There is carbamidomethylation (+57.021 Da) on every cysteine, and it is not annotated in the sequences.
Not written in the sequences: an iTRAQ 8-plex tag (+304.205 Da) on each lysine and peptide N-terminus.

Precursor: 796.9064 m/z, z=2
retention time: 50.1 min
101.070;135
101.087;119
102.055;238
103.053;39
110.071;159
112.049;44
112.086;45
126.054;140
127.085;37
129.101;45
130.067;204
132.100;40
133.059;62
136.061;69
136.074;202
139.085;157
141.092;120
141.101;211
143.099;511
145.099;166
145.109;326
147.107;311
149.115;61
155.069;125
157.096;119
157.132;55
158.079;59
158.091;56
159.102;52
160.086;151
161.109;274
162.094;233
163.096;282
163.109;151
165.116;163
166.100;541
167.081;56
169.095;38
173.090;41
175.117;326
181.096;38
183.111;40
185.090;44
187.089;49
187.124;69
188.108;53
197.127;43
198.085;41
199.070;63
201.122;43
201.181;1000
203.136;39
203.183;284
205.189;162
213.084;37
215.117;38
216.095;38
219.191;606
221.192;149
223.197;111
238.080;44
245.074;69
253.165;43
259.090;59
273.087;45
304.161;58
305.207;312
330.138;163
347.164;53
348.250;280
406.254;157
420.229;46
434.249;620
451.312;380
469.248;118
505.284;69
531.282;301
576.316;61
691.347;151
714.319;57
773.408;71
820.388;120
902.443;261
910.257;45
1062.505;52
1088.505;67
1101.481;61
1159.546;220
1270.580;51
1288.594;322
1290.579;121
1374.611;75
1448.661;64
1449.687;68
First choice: EAADELEALRGD (high, 99%)
Modified residues: only the fixed ones; Matched intensity: 21%; Backbone bonds with an ion: 7 of 11; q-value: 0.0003; Protein: NADH dehydrogenase [ubiquinone] 1 beta subcomplex subunit 5, mitochondrial (ND-SGDH, Q9VTU2); Species: Drosophila melanogaster; Precursor neutral mass: 1591.798 Da; Residues the ladder does not order: L6-E7, A8-L9, R10-D12
Annotation: y3 = 347.164, y5 = 531.282, y7 = 773.408, y8 = 902.443, y10 = 1088.505, y11 = 1159.546, b1 = 434.249, b2 = 505.284, b3 = 576.316, b4 = 691.347, b5 = 820.388, b7 = 1062.505, y3-NH3 = 330.138, a1 = 406.254, immonium E = 102.055, immonium R-NH3 = 112.086, whole tag = 305.207

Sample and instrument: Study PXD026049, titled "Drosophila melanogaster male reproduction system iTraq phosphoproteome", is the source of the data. The material is from Drosophila melanogaster. Experimental condition: material: male reproductive system (testis, accessory gland, ejaculatory duct, ejaculatory bulb); extract: TiO2 phosphopeptide enrichment; mixed conditions: Wolbachia wMel-infected and uninfected males, 3 replicates each. The proteins had been digested by trypsin. Setup: Q Exactive HF, HCD.